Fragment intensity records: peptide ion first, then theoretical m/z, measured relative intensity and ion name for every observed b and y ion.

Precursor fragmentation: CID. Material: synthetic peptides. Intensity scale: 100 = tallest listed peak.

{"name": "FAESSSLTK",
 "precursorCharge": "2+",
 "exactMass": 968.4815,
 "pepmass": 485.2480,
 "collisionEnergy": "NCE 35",
 "MZ": [147.113, 219.113, 248.160, 348.155, 361.245, 376.195, 435.187, 448.277, 522.219, 535.309, 622.341, 722.336, 751.383, 822.420, 823.383],
 "height": [2, 46, 4, 12, 2, 1, 6, 6, 2, 9, 39, 1, 100, 13, 5],
 "ann": ["y1+", "b2+", "y2+", "b3+", "y3+", "y7++", "b4+", "y4+", "b5+", "y5+", "y6+", "b7+", "y7+", "y8+", "b8+"]}

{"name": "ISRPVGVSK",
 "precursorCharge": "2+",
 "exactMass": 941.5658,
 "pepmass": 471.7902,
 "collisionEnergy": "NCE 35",
 "MZ": [147.113, 195.621, 201.123, 234.145, 245.155, 293.682, 305.687, 333.213, 355.221, 357.224, 371.732, 390.235, 398.737, 415.248, 454.277, 489.303, 553.346, 586.356, 610.367, 709.436, 742.457, 796.468, 829.489],
 "height": [15, 1, 11, 37, 2, 2, 1, 7, 10, 24, 16, 16, 14, 25, 54, 3, 21, 31, 17, 100, 22, 50, 7],
 "ann": ["y1+", "y4++", "b2+", "y2+", "y5++", "y6++", "b6++", "y3+", "b7++", "b3+", "y7++", "y4+", "b8++", "y8++", "b4+", "y5+", "b5+", "y6+", "b6+", "b7+", "y7+", "b8+", "y8+"]}

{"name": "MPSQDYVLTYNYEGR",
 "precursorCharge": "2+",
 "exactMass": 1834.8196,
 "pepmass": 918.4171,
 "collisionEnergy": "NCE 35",
 "MZ": [316.133, 361.183, 444.191, 524.246, 559.218, 638.289, 639.312, 722.281, 760.854, 801.353, 804.370, 821.350, 852.897, 902.400, 934.434, 1015.484, 1035.482, 1114.553, 1198.545, 1277.616, 1312.588, 1392.643, 1475.651, 1520.702, 1604.694, 1607.734, 1704.786],
 "height": [2, 3, 3, 8, 12, 25, 6, 7, 1, 43, 10, 17, 31, 67, 8, 100, 3, 44, 3, 30, 2, 20, 2, 6, 2, 11, 2],
 "ann": ["b3+", "y3+", "b4+", "y4+", "b5+", "y5+", "y10++", "b6+", "y12++", "y6+", "y13++", "b7+", "y14++", "y7+", "b8+", "y8+", "b9+", "y9+", "b10+", "y10+", "b11+", "y11+", "b12+", "y12+", "b13+", "y13+", "y14+"]}

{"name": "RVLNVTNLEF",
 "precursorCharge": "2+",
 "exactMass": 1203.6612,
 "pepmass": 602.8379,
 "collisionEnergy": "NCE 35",
 "MZ": [295.129, 369.261, 399.235, 408.213, 455.777, 483.304, 520.298, 522.256, 582.372, 623.304, 683.420, 722.372, 797.463, 836.415, 910.547, 1039.589],
 "height": [11, 5, 4, 5, 35, 6, 100, 5, 24, 10, 11, 3, 19, 3, 47, 24],
 "ann": ["y2+", "b3+", "b7++", "y3+", "b8++", "b4+", "b9++", "y4+", "b5+", "y5+", "b6+", "y6+", "b7+", "y7+", "b8+", "b9+"]}

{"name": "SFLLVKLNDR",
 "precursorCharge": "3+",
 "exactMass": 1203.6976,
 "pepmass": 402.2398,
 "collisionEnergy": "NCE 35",
 "MZ": [235.108, 323.188, 348.192, 372.722, 429.264, 461.276, 485.806, 517.273, 559.340],
 "height": [18, 1, 6, 14, 32, 2, 100, 1, 2],
 "ann": ["b2+", "y5++", "b3+", "y6++", "y7++", "b4+", "y8++", "y4+", "y9++"]}

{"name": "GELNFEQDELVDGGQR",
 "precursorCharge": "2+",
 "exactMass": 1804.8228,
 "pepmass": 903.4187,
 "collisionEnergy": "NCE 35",
 "MZ": [300.155, 303.178, 360.199, 414.198, 417.220, 532.247, 561.267, 623.289, 631.316, 690.309, 696.823, 744.400, 753.845, 810.387, 818.368, 873.442, 874.908, 933.395, 988.469, 1062.438, 1116.528, 1175.521, 1245.571, 1274.590, 1389.617, 1392.639, 1446.638, 1503.660, 1506.682, 1631.718],
 "height": [2, 2, 4, 4, 49, 100, 11, 1, 59, 6, 3, 45, 15, 33, 10, 28, 6, 12, 52, 13, 58, 23, 73, 49, 27, 32, 3, 3, 9, 7],
 "ann": ["b3+", "y2+", "y3+", "b4+", "y4+", "y5+", "b5+", "y11++", "y6+", "b6+", "y12++", "y7+", "y13++", "y14++", "b7+", "y8+", "y15++", "b8+", "y9+", "b9+", "y10+", "b10+", "y11+", "b11+", "b12+", "y12+", "b13+", "b14+", "y13+", "b15+"]}

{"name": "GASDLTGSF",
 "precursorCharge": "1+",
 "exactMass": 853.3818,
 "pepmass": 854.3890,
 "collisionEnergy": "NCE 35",
 "MZ": [310.140, 331.125, 411.187, 444.209, 524.271, 545.257, 602.278, 639.298, 689.310, 726.330],
 "height": [2, 3, 11, 25, 10, 52, 31, 7, 100, 15],
 "ann": ["y3+", "b4+", "y4+", "b5+", "y5+", "b6+", "b7+", "y6+", "b8+", "y7+"]}

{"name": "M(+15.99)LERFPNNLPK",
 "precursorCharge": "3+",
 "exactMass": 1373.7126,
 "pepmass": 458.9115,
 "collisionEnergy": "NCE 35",
 "MZ": [244.166, 261.127, 341.698, 452.721, 471.293, 493.283, 509.742, 557.804, 566.284, 585.336, 614.811, 682.388],
 "height": [7, 7, 11, 25, 4, 18, 4, 100, 11, 7, 25, 11],
 "ann": ["y2+", "b2+", "y6++", "b7++", "y4+", "y8++", "b8++", "y9++", "b9++", "y5+", "b10++", "y6+"]}

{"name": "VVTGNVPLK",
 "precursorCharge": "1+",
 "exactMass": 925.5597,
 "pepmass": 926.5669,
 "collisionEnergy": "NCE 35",
 "MZ": [260.197, 357.213, 456.318, 471.256, 570.361, 627.382, 667.377, 728.430, 780.461, 827.499],
 "height": [1, 100, 18, 34, 67, 15, 5, 55, 19, 5],
 "ann": ["y2+", "b4+", "y4+", "b5+", "y5+", "y6+", "b7+", "y7+", "b8+", "y8+"]}

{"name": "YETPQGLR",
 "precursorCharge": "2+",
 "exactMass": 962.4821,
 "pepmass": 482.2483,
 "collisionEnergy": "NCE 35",
 "MZ": [293.113, 336.195, 345.224, 394.161, 473.283, 570.336, 619.272, 671.383, 800.426],
 "height": [23, 7, 3, 16, 100, 25, 1, 38, 1],
 "ann": ["b2+", "y6++", "y3+", "b3+", "y4+", "y5+", "b5+", "y6+", "y7+"]}

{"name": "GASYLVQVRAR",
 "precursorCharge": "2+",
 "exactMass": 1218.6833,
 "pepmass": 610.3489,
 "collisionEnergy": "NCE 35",
 "MZ": [175.119, 216.098, 246.156, 315.196, 364.730, 379.161, 402.257, 421.272, 487.775, 492.245, 501.326, 502.804, 546.320, 581.838, 591.314, 629.384, 719.372, 728.453, 818.441, 841.537, 974.542, 1004.600, 1045.579],
 "height": [13, 10, 22, 8, 18, 10, 12, 23, 3, 27, 28, 43, 62, 100, 17, 37, 7, 43, 5, 20, 33, 3, 57],
 "ann": ["y1+", "b3+", "y2+", "y5++", "y6++", "b4+", "y3+", "y7++", "b9++", "b5+", "y4+", "y8++", "y9++", "y10++", "b6+", "y5+", "b7+", "y6+", "b8+", "y7+", "b9+", "y8+", "b10+"]}

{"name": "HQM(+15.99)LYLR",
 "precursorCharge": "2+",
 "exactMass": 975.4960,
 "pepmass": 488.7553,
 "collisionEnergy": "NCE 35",
 "MZ": [175.119, 266.125, 288.203, 345.157, 401.699, 413.160, 420.226, 451.266, 526.244, 564.350, 689.308, 711.386, 802.392, 839.444],
 "height": [15, 50, 17, 1, 2, 3, 28, 21, 7, 27, 13, 99, 19, 100],
 "ann": ["y1+", "b2+", "y2+", "b5++", "b6++", "b3+", "y6++", "y3+", "b4+", "y4+", "b5+", "y5+", "b6+", "y6+"]}

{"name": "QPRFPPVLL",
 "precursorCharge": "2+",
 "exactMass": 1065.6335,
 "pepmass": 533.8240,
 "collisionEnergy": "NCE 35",
 "MZ": [245.186, 411.735, 441.307, 468.277, 822.462, 841.529, 935.546],
 "height": [50, 11, 6, 100, 28, 17, 11],
 "ann": ["y2+", "b7++", "y4+", "b8++", "b7+", "y7+", "b8+"]}